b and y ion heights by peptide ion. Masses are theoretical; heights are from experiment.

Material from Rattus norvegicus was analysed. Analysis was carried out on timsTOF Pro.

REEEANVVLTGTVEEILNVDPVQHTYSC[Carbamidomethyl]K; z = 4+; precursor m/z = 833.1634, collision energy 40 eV
{365.162, 680} [b6^2] / {394.175, 276} [y3] / {414.696, 71} [b7^2] / {415.194, 482} [b3] / {464.230, 999} [b8^2] / {557.239, 220} [y4] / {560.266, 496} [y9^2] / {571.296, 581} [b10^2] / {615.273, 177} [b5] / {650.331, 588} [b12^2]
{667.314, 772} [y11^2] / {724.335, 411} [y12^2] / {729.316, 319} [b6] / {780.877, 581} [y13^2] / {828.385, 822} [b7] / {901.941, 354} [y15^2] / {923.404, 333} [y7] / {927.453, 446} [b8] / {966.462, 574} [y16^2] / {1040.537, 376} [b9]
{1066.520, 475} [y18^2] / {1095.031, 623} [y19^2] / {1119.525, 85} [y9] / {1141.585, 205} [b10] / {1145.555, 581} [y20^2] / {1202.097, 503} [y21^2] / {1234.552, 453} [y10] / {1251.631, 475} [y22^2]

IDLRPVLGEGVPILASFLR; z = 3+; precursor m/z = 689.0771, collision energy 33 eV
{404.258, 413} [b7^2] / {432.769, 603} [b8^2] / {458.784, 586} [y8^2] / {497.290, 732} [b9^2] / {498.303, 810} [b4] / {508.319, 620} [y9^2] / {522.303, 551} [y4] / {525.801, 749} [b10^2] / {593.341, 663} [y5] / {694.425, 999} [b6]
{706.425, 844} [y6] / {807.509, 336} [b7] / {819.509, 646} [y7] / {864.530, 723} [b8] / {916.561, 921} [y8] / {1050.594, 362} [b10] / {1149.663, 474} [b11]

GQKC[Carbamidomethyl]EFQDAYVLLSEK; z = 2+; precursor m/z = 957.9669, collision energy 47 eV
{363.187, 236} [y3] / {474.213, 283} [b4] / {476.271, 424} [y4] / {589.356, 245} [y5] / {603.255, 368} [b5] / {688.424, 509} [y6] / {750.324, 254} [b6] / {851.487, 94} [y7] / {878.383, 339} [b7] / {922.524, 763} [y8]
{993.409, 179} [b8] / {1037.551, 999} [y9] / {1064.447, 490} [b9] / {1165.610, 207} [y10] / {1227.510, 254} [b10] / {1312.678, 330} [y11] / {1439.662, 358} [b12]

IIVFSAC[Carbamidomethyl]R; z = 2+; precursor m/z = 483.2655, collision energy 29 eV
{227.175, 368} [b2] / {326.244, 62} [b3] / {335.150, 141} [y2] / {406.187, 215} [y3] / {493.219, 914} [y4] / {640.287, 987} [y5] / {739.356, 999} [y6] / {852.440, 215} [y7]